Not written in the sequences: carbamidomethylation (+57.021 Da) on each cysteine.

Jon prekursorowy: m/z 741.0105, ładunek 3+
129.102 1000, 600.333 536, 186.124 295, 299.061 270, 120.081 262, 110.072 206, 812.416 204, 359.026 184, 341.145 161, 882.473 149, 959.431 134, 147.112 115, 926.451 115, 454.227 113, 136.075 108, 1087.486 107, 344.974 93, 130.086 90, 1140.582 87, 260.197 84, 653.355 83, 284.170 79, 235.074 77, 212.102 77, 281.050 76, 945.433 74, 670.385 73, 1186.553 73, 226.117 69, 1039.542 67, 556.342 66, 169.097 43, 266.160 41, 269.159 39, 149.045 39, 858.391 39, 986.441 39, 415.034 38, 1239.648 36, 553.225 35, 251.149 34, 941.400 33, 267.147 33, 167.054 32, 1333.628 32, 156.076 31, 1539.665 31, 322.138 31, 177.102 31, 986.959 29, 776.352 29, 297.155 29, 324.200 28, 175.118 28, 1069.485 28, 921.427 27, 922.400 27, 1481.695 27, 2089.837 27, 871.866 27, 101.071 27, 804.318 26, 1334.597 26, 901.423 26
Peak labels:
imm. Q: 101.071
imm. H: 110.072
imm. F: 120.081
y1-H2O: 129.102
y1-NH3: 130.086
imm. Y: 136.075
y1: 147.112
b2-NH3: 169.097
b2: 186.124
y2-H2O: 266.160
y2-NH3: 267.147
b3-CH4SO: 269.159
y2: 284.170
internal SYA: 322.138
y6: 858.391
y14++: 901.423
y7: 959.431
y8-H2O: 1069.485
y8: 1087.486
y9: 1186.553
y10: 1333.628
Best match: GKM(ox)SSYAFFVQTCREEHK - 99%
Elemental formula: C96H145N27O30S2 | Theoretical neutral mass: 2220.0092 Da | Precursor mass error: +0.2 ppm | Share of listed intensity explained: 45% | Backbone bonds with an ion: 9 of 17 | Observed mass: 2220.010 Da

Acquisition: Origin (species): Homo sapiens. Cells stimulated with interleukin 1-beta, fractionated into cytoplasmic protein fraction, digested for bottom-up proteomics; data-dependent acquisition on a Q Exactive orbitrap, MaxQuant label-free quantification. The sample: material: primary fibroblasts; treatment: interleukin 1-beta; extract: cytoplasmic fraction; method: Q Exactive, data-dependent, label-free. Enzymatic digestion was performed using trypsin. Fragmentation mode: HCD.